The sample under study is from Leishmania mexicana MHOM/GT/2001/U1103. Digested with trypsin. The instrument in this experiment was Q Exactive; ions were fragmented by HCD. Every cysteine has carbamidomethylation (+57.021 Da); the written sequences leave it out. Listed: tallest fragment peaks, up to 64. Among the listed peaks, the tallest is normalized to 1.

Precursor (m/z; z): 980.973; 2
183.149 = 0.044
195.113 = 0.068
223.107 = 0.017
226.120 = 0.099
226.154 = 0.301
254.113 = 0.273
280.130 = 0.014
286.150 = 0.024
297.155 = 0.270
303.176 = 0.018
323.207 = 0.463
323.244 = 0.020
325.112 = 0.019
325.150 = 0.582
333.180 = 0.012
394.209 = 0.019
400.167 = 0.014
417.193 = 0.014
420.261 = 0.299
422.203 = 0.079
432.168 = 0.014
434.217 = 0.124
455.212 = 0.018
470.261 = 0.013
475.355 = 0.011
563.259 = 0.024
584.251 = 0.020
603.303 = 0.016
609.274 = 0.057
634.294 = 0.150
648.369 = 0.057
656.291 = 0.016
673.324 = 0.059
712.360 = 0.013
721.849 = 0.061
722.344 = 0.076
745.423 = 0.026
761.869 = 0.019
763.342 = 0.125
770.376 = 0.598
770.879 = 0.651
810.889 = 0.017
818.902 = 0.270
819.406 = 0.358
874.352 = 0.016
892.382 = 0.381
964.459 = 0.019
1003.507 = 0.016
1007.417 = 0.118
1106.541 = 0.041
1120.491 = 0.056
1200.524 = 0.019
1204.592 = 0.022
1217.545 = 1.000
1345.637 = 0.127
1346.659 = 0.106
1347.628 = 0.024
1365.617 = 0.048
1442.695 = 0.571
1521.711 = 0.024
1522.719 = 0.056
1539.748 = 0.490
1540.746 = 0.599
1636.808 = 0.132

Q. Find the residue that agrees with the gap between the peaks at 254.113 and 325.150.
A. Peak-to-peak difference 71.037; matches alanine (A), residue mass 71.037.

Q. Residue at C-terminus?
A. The residue is arginine (R).

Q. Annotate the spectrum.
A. internal PP (195.113), a3 (226.120), internal PK (226.154), b3 (254.113), y2-NH3 (286.150), a4 (297.155), y2 (303.176), internal PPK (323.207), b4 (325.150), a5 (394.209), y3-NH3 (417.193), internal PPPK (420.261), b5 (422.203), y3 (434.217), internal PLDE (455.212), y4 (563.259), y10++ (609.274), y5 (634.294), internal PPKPLD (648.369), y11++ (673.324), y12++ (721.849), y12++ 13C (722.344), y13-NH3++ (761.869), y6 (763.342), y13++ (770.376), y13++ 13C (770.879), y14++ (818.902), y14++ 13C (819.406), y7 (892.382), y8 (1007.417), y9 (1120.491), y10-NH3 (1200.524), y10 (1217.545), y11 (1345.637), y12 (1442.695), y13-NH3 (1522.719), y13 (1539.748), y13 13C (1540.746), y14 (1636.808)

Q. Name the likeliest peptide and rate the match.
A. [Gln->pyro-Glu]-QAAAPPPKPLDEEAEMQR
Conf.: 0.99

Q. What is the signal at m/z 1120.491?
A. m/z 1120.491 is y9: the last 9 residues (LDEEAEMQR), charge 1+.

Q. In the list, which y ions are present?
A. y2, y3, y4, y5, y6, y7, y8, y9, y10, y11, y12, y13 and y14.

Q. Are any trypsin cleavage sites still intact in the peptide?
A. Count: 0.